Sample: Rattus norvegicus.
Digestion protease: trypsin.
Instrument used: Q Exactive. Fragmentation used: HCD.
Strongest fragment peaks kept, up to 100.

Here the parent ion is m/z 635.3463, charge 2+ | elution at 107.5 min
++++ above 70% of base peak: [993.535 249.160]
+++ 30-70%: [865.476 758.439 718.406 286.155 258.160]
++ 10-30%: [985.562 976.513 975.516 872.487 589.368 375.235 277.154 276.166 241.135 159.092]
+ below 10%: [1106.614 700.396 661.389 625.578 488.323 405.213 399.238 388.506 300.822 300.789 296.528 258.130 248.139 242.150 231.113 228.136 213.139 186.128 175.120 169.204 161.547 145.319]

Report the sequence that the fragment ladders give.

The precursor, m/z 635.3463 with charge state 2+, has neutral mass 1268.678 Da.

From the C-terminus, the y series, with water plus one proton (19.018) as its origin:
y1 175.120: +156.102 = R
y2 276.166: +101.046 = T
y3 375.235: +99.069 = V
y4 488.323: +113.088 = L/I
y5 589.368: +101.045 = T
y6 718.406: +129.038 = E
y7 865.476: +147.070 = F
y8 993.535: +128.059 = Q
y9 1106.614: +113.079 = L/I
Going from the last y ion to the whole peptide (MH+): 163.07 = Y

With a proton (1.007) as the starting point, the b ladder from the N-terminus reads:
b2 277.154: +276.147 = tentatively L/I + Y, order unknown
b3 405.213: +128.059 = Q

The peptide matched here is YIQFETLVTR; its mass is calculated as 1268.676 Da. Caveat: nothing in these steps tells L from I.

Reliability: 99%
Matched peaks:
- y1 +R, 175.120
- y2 +T, 276.166
- y3 +V, 375.235
- y4 +L, 488.323
- y5 +T, 589.368
- y6 +E, 718.406
- y7 +F, 865.476
- y8 +Q, 993.535
- y9 +I, 1106.614
- b2 +YI, 277.154
- b3 +Q, 405.213
- y2-H2O, 258.160
- y6-H2O, 700.396
- y8-H2O, 975.516
- b8-H2O, 976.513
- a2, 249.160
- IQ internal, 242.150
Likely co-fragmented peptide: WVINPSGGLISK (2+, m/z 635.86): b2 286.155, b3 399.238, y7 661.389, y8 758.439, y9 872.487, y10 985.562